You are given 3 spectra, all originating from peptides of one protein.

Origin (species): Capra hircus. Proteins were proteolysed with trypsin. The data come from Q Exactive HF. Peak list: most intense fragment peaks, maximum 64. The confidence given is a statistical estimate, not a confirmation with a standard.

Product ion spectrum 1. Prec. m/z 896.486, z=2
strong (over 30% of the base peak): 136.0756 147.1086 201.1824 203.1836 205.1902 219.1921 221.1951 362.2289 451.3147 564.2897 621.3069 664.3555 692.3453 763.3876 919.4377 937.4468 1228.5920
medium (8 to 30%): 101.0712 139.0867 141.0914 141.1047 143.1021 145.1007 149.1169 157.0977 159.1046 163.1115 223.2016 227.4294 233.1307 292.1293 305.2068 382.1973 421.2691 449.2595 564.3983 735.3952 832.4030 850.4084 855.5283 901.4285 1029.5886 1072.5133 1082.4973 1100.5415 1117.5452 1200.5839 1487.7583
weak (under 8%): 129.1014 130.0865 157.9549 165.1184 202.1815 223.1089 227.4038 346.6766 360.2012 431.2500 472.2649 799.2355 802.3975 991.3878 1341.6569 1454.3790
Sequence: (itraq8)-GSDGAASSYQLK(itraq8)
Confidence in the match: 0.99
Alternatives: none close
Interpreted peaks: imm. Q = 101.07, imm. Y = 136.08, internal-YQ = 292.13, b1 = 362.23, a2 = 421.27, b2-H2O = 431.25, b2 = 449.26, y1 = 451.31, b3 = 564.29, y2 = 564.40, b4 = 621.31, a5 = 664.36, b5 = 692.35, b6 = 763.39, b7-H2O = 832.40, b7 = 850.41, y4 = 855.53, b8-H2O = 919.44, b8 = 937.45, y6 = 1029.59, b9-H2O = 1082.50, b10 = 1228.59, b11 = 1341.66

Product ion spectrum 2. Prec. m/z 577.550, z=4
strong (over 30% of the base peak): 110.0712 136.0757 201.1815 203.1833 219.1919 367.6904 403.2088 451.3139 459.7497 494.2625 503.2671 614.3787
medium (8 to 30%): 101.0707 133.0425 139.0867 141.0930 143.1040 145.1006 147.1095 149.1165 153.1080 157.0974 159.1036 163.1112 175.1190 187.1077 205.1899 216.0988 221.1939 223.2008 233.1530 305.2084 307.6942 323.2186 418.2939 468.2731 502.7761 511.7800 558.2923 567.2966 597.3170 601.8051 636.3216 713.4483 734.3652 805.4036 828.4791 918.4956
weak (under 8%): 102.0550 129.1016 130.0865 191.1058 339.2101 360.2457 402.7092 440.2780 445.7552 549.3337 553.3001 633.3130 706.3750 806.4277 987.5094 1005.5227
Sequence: (itraq8)-YEHALSQC(cam)SVDVYK(itraq8)
Confidence in the match: 0.99
Alternatives: none close
Interpreted peaks: imm. Q = 101.07, imm. E = 102.06, imm. H = 110.07, imm. C(cam) = 133.04, imm. Y = 136.08, internal-SV = 187.11, internal-SQ = 216.10, whole tag = 305.21, y2 2+ = 307.69, b3 2+ = 367.69, b4 2+ = 403.21, a1 = 440.28, y1 = 451.31, b5 2+ = 459.75, b1 = 468.27, b6-H2O 2+ = 494.26, b6 2+ = 503.27, b7-H2O 2+ = 558.29, b7 2+ = 567.30, b2 = 597.32, y2 = 614.38, a3 = 706.38, y3 = 713.45, b3 = 734.37, b4 = 805.40, y4 = 828.48, b5 = 918.50, b6-H2O = 987.51, b6 = 1005.52

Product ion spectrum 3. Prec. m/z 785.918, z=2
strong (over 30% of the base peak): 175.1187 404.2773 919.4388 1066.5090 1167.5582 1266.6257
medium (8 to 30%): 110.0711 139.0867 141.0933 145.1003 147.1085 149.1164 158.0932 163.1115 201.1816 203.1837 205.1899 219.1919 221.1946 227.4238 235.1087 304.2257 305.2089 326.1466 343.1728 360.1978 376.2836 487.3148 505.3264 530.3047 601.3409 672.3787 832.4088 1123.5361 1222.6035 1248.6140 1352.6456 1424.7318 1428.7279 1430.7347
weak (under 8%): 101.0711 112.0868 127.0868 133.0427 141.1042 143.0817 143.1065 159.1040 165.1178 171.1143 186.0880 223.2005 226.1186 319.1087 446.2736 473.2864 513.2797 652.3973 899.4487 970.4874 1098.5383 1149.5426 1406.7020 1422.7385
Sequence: (itraq8)-VTFSC(cam)AAGLGQR
Confidence in the match: 0.99
Alternatives: none close
Interpreted peaks: imm. Q = 101.07, imm. R-NH3 = 112.09, imm. C(cam) = 133.04, internal-AA = 143.08, y1-NH3 = 158.09, internal-GL = 171.11, y1 = 175.12, internal-GQ = 186.09, internal-FS = 235.11, internal-SC(cam)A = 319.11, y3-NH3 = 343.17, y3 = 360.20, a1 = 376.28, b1 = 404.28, y4 = 473.29, b2-H2O = 487.31, b2 = 505.33, y5-NH3 = 513.28, y5 = 530.30, y6 = 601.34, b3 = 652.40, y7 = 672.38, y8 = 832.41, b5 = 899.45, y9 = 919.44, b6 = 970.49, y10 = 1066.51, y11-H2O = 1149.54, y11 = 1167.56

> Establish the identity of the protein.
Dynactin subunit 1 (DCTN1, A0A8C2REF9).

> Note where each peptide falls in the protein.
GSDGAASSYQLK (350-361), YEHALSQCSVDVYK (670-683), VTFSCAAGLGQR (1251-1262).

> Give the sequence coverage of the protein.
The peptides cover 38 of the 1281 residues, i.e. 3%.